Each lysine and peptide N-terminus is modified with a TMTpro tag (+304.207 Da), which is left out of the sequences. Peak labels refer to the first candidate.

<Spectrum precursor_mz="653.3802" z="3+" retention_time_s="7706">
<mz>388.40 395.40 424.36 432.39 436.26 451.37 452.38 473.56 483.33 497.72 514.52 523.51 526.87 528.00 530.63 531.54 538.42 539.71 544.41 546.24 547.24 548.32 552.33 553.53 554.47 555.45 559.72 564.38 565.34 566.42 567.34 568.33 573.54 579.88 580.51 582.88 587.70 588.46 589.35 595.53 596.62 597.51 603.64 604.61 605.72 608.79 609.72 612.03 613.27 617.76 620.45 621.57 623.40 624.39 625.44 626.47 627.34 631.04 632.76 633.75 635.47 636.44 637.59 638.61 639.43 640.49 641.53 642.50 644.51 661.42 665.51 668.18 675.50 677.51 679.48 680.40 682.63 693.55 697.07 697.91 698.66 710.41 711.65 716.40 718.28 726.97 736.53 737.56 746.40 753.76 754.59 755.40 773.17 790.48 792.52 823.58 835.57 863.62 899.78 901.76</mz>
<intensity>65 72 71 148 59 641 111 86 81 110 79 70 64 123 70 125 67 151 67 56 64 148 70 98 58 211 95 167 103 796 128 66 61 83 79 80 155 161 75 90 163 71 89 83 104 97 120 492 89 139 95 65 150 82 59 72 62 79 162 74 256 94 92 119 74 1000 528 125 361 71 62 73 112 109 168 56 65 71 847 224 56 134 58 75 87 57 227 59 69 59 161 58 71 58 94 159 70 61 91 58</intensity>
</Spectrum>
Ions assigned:
mz,ion
451.37,y1
566.42,y2
679.48,y3
736.53,y4
693.55,b4
792.52,b5
863.62,b6
432.39,b6++
555.45,b8++
612.03,b9++
640.49,b10++
697.07,b11++
675.50,b4-H2O
548.32,y7++ or y2-H2O
567.34,y2 iso1
680.40,y3 iso1
737.56,y4 iso1
Call: FLGAVAMDLGIDK (very strong, 99%)
Chemical formula: C77[13C]14H150N16[15N]4O24S | Theoretical neutral mass: 1957.1204 Da | Mass error: -0.8 ppm | Matched intensity: 38% | Bond coverage: 8 of 12 | Protein: Small subunit processome component 20 homolog (UTP20, O75691) | Organism: Homo sapiens | Observed mass: 1957.119 Da | Order taken from the database: F1-A4, M7-D8

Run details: Biological source: Homo sapiens. Sample conditions: strain: HEK293T; material: cultured cells; extract: AHA-labelled newly synthesized proteins, streptavidin enrichment. Digested with trypsin. Acquired on Orbitrap Fusion Lumos with CID. Fragment m/z values are accurate only to about 0.5.